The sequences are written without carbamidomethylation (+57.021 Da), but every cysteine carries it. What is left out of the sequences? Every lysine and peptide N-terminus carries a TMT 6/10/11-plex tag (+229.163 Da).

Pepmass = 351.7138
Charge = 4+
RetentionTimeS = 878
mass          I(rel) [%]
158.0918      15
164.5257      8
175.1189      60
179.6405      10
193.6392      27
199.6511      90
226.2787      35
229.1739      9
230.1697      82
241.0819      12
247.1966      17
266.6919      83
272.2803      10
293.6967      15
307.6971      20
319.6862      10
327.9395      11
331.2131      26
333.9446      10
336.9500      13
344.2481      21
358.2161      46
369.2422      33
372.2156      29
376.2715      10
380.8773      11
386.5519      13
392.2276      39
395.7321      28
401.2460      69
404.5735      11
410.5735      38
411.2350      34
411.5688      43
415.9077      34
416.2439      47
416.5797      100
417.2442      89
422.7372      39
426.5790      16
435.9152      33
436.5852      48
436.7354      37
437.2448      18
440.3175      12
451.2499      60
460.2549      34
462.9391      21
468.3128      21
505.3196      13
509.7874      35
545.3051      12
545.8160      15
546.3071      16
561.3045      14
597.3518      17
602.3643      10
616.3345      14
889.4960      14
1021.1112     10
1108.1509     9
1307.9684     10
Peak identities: y1+ (175.1189); y2++ (266.6919); y3++ (331.2131); y4++ (395.7321); y5++ (460.2549); y6++ (509.7874); b1++ (193.6392); b3++ (307.6971); b4++ (372.2156); b5++ (436.7354); y1-NH3+ (158.0918); y5-H2O++ (451.2499); b2-NH3+ (468.3128); b3-NH3+ (597.3518); intact tag (230.1697)
Match: RVEEEKR [confident, 99%]
Calculated monoisotopic mass: 1402.8298 Da
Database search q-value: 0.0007

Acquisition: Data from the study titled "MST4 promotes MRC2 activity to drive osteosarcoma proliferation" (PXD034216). The sample derives from Homo sapiens. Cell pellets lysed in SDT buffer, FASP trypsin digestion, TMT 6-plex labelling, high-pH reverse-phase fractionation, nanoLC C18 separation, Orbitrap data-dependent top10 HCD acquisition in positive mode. Experimental condition: strain: SaOS-2; material: osteosarcoma cells; tmt mix: MST4 overexpression and empty vector control, three replicates each. The digest was prepared with trypsin. The instrument in this experiment was Orbitrap Fusion; ions were fragmented by HCD.